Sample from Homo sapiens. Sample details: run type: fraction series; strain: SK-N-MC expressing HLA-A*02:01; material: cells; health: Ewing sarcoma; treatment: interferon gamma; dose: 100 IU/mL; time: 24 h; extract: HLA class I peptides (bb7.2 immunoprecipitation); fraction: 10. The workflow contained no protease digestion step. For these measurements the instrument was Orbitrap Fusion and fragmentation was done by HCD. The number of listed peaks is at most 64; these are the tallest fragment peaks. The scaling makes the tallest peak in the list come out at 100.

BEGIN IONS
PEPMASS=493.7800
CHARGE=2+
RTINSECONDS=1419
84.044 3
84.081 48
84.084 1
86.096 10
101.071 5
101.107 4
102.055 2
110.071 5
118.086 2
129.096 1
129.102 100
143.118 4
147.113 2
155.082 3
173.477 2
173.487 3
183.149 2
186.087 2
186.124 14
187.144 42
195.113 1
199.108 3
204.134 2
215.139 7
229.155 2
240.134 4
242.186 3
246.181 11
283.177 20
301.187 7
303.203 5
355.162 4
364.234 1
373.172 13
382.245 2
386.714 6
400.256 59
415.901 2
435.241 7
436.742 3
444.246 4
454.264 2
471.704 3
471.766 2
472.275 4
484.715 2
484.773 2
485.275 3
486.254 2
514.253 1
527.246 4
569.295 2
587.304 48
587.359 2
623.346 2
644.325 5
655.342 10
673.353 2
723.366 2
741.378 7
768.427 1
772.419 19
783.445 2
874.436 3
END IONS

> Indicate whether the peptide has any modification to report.
Negative.

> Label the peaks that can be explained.
118.086 [y1] | 246.181 [y2] | 303.203 [y3] | 400.256 [y4] | 644.325 [y6] | 772.419 [y7] | 386.714 [y7^2+] | 215.139 [b2] | 472.275 [b4] | 587.304 [b5] | 741.378 [b7] | 435.241 [b8^2+] | 229.155 [y2-17] | 382.245 [y4-18] | 454.264 [b4-18] | 569.295 [b5-18] | 723.366 [b7-18] | 187.144 [a2] | 484.773 [precursor-18^2+] | 155.082 [int. PG] | 186.124 [int. GK] | 242.186 [int. LK] | 283.177 [int. PGK] | 355.162 [int. KED-18] | 373.172 [int. KED] | 486.254 [int. LKED] | 84.044 [imm E-18] | 84.081 [imm K-17] | 86.096 [imm L/I] | 101.107 [imm K] | 102.055 [imm E]

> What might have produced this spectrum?
TLKEDPGKV - highly likely

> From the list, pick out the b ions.
b2, b4, b5, b7 and b8.